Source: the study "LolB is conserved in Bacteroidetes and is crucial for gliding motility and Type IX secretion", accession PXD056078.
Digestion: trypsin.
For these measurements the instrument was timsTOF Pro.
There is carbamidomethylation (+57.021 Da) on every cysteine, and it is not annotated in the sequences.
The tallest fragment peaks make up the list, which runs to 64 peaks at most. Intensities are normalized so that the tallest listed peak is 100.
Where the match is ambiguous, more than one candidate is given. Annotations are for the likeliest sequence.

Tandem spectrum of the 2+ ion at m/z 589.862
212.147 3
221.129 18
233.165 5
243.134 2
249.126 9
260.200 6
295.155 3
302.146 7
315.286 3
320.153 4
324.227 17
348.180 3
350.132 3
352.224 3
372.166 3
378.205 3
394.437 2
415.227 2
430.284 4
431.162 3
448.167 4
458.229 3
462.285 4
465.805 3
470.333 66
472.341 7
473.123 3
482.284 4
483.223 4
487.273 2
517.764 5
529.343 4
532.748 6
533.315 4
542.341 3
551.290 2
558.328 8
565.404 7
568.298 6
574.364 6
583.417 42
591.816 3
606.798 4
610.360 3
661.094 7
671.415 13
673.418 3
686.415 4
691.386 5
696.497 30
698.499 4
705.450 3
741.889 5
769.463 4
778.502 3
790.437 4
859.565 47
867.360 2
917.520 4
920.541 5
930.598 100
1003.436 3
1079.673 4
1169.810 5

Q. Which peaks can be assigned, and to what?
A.
- y2 +LK, 260.200
- y4 +PL, 470.333
- y5 +L, 583.417
- y6 +L, 696.497
- y7 +Y, 859.565
- y7++, 430.284
- y8 +A, 930.598
- y8++, 465.805
- b2 +TF, 249.126
- b4 +AY, 483.223
- b3-H2O, 302.146
- b6-H2O, 691.386
- a2, 221.129
- int(LLP), 324.227

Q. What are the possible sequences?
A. TFAYLLPLLK (prob. 99%)